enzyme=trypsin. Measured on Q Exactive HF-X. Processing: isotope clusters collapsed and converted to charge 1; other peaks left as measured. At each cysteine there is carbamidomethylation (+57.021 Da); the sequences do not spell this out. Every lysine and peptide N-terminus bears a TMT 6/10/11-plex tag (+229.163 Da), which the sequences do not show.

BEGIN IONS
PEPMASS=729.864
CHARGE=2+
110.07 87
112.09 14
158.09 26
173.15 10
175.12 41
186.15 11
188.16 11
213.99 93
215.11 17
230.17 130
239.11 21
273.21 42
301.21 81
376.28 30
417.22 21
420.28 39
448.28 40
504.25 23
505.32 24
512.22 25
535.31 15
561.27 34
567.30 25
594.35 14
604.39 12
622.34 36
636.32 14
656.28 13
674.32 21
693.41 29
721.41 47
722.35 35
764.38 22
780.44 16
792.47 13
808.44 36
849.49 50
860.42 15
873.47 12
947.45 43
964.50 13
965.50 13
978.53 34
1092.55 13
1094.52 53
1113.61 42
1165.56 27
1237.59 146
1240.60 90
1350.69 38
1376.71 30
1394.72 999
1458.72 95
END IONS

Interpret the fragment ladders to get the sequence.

Given a precursor m/z of 729.864 and a charge of 2+, the neutral mass equals 1457.713 Da.

Reading from the C-terminal end, the y series starts at water plus a proton (19.018):
y1 175.12: +156.10 = R
y 417.22: +242.10 = a gap that could be N + Q
y 504.25: +87.03 = S
How far from the last y ion to MH+? 954.47 = a gap that this step does not resolve

The b series goes from the N-terminus, and its starting value is a proton (1.007):
b1 301.21: +300.20 = A with the terminal +229.16
b2 448.28: +147.07 = F
b3 535.31: +87.03 = S
b4 622.34: +87.03 = S
b5 721.41: +99.07 = V
b6 808.44: +87.03 = S

Across the two ladders, b 808.44 to the complement of y 504.25: 147.04 = M(+15.99)

Sequence with mass gaps: AFSSVSM[+15.9949]S[242.10 Da]R.

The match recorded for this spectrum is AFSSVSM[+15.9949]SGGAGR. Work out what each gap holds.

242.10 = GGAG (calculated 242.102)
Whole peptide: calculated 1457.714 Da, measured 1457.713.

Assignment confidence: 0.99
Labelled peaks: tag ion 230.17; p 1458.72; b1 301.21; y12-CH4SO 1094.52; b5 721.41; y11-CH4SO 947.45; a1 273.21; y1 175.12; b2 448.28; a2 420.28; b4 622.34; b6 808.44; a5 693.41; y1-NH3 158.09; y6 504.25; y8-CH4SO 674.32; y5 417.22; y2-NH3 215.11; a6 780.44; y10-CH4SO 860.42; b3 535.31; immonium R-NH3 112.09; a4 594.35; b10-CH4SO 1092.55